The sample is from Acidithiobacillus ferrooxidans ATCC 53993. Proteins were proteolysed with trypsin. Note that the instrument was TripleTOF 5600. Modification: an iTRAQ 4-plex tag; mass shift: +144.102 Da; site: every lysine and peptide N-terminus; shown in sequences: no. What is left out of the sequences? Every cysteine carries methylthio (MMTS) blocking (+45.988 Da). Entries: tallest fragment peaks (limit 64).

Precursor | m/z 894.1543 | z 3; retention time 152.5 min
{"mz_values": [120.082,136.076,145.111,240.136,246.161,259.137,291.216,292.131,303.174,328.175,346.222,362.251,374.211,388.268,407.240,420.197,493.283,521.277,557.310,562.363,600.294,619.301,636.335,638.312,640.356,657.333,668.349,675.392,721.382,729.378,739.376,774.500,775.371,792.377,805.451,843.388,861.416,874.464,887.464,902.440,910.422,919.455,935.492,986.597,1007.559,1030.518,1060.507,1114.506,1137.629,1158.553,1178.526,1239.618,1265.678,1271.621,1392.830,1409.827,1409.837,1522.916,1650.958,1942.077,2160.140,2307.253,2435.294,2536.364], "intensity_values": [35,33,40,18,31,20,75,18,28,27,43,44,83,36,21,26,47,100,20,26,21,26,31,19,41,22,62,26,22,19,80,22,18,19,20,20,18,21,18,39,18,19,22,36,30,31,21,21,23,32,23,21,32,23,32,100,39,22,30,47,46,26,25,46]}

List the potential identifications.
TGAFFAYQQIPGLRPDVLSLAK
Match confidence: 0.99

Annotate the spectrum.
521.277 b(4), 374.211 b(3), 739.376 b(6), 291.216 y(1), 668.349 b(5), 1942.077 y(16), 493.283 a(4), 362.251 y(2), 346.222 a(3), 1409.837 y(12), 902.440 b(7), 986.597 y(8), 120.082 F immonium, 136.076 Y immonium, 1158.553 b(9), 1392.830 y(12)-NH3, 1030.518 b(8), 246.161 b(1), 636.335 PGLRPD internal, 1650.958 y(14), 303.174 b(2), 562.363 y(4), 2307.253 y(19), 2435.294 y(21), 1271.621 b(10), 721.382 b(6)-H2O, 774.500 y(6), 1522.916 y(13), 887.464 b(15)-H2O(2+)

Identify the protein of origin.
Acetylornithine aminotransferase (argD, A0A2W1K789), residues 222 to 243.

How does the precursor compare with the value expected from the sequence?
Since the calculated m/z is 894.1737, the error works out to -21.7 ppm.

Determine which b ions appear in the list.
b1, b2, b3, b4, b5, b6, b7, b8, b9 and b10.

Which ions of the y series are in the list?
y1, y2, y4, y6, y8, y12, y13, y14, y16, y19 and y21.